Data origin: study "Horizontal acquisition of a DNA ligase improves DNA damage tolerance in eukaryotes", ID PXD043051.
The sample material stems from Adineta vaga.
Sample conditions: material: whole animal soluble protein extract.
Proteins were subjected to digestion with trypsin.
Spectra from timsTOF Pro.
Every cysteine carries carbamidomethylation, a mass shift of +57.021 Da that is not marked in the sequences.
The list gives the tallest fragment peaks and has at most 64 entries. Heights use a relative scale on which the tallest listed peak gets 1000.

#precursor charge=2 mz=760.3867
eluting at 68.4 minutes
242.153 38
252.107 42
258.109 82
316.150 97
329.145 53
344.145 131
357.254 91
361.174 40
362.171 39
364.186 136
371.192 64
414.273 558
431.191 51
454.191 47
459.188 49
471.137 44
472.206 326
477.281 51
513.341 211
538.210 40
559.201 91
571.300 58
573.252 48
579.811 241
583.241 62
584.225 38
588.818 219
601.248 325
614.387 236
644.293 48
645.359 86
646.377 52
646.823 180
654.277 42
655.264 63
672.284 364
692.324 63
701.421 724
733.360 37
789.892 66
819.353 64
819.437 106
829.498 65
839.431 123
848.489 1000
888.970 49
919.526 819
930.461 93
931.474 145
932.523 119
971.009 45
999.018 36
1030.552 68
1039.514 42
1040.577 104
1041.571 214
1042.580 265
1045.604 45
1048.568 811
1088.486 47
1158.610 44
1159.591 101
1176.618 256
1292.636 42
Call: DDIQEAFSTVGPIK [99%]
Modifications: none
Elemental formula: C67H106N16O24
Monoisotopic mass: 1518.7566 Da
Precursor mass error: +1.5 ppm
Explained intensity: 74%
Observed mass: 1518.759 Da
Assigned peaks:
357.254: y3
414.273: y4
513.341: y5
614.387: y6
701.421: y7
848.489: y8
919.526: y9
1048.568: y10
1176.618: y11
588.818: y11²⁺
645.359: y12²⁺
344.145: b3
472.206: b4
601.248: b5
672.284: b6
819.353: b7
1030.552: y10-H2O
1158.610: y11-H2O
1159.591: y11-NH3
579.811: y11-H2O²⁺
454.191: b4-H2O
583.241: b5-H2O
584.225: b5-NH3
654.277: b6-H2O
655.264: b6-NH3
1088.486: b10-H2O
316.150: a3
573.252: a5
644.293: a6
258.109: internal QE
329.145: internal QEA
371.192: internal IQE